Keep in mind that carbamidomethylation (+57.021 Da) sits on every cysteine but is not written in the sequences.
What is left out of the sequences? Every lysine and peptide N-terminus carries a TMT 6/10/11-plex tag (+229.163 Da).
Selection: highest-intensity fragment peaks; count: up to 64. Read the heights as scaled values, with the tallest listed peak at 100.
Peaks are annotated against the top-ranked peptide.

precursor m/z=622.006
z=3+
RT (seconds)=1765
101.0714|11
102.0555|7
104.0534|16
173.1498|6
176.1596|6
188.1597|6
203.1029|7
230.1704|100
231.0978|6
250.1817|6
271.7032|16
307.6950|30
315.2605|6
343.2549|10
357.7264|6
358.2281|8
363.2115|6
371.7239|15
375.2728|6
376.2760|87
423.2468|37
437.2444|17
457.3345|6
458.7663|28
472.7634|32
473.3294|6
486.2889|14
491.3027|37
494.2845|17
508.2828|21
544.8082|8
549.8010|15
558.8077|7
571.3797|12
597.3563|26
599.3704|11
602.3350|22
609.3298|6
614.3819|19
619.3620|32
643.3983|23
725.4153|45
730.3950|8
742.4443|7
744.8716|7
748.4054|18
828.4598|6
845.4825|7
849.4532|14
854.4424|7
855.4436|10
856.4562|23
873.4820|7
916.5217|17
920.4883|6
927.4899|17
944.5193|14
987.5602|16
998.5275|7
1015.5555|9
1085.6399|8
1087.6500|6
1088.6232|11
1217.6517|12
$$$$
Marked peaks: 101.0714 [immonium Q], 102.0555 [immonium E], 104.0534 [immonium M], 203.1029 [internal TE-CO], 230.1704 [tag ion], 231.0978 [internal TE], 250.1817 [b2++], 307.6950 [b3++], 315.2605 [a1], 343.2549 [b1], 363.2115 [b4-NH3++], 371.7239 [b4++], 376.2760 [y1], 437.2444 [b5++], 472.7634 [b6++], 491.3027 [y2], 508.2828 [b7++], 549.8010 [b8-H2O++], 558.8077 [b8++], 597.3563 [b3-NH3], 602.3350 [y3-NH3], 614.3819 [b3], 619.3620 [y3], 725.4153 [b4-NH3], 730.3950 [y4-H2O], 742.4443 [b4], 744.8716 [b11++], 748.4054 [y4], 845.4825 [a5], 849.4532 [y5], 856.4562 [b5-NH3], 873.4820 [b5], 916.5217 [a6], 920.4883 [y6], 927.4899 [b6-NH3], 944.5193 [b6], 987.5602 [a7], 998.5275 [b7-NH3], 1015.5555 [b7]
Possible sequences: {"IRDQMAATEQDK": 0.99}
PTMs: only the fixed ones
Share of listed intensity explained: 73%
Cleavages seen: 11 of 11
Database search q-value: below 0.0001
Precursor neutral mass: 1862.996 Da
Stretches of unproven order: none

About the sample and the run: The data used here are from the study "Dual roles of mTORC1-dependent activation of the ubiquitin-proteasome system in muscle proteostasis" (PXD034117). Species: Mus musculus. Conditions of this sample: material: skeletal muscle. Cleavage enzyme: trypsin. MS used: Q Exactive HF.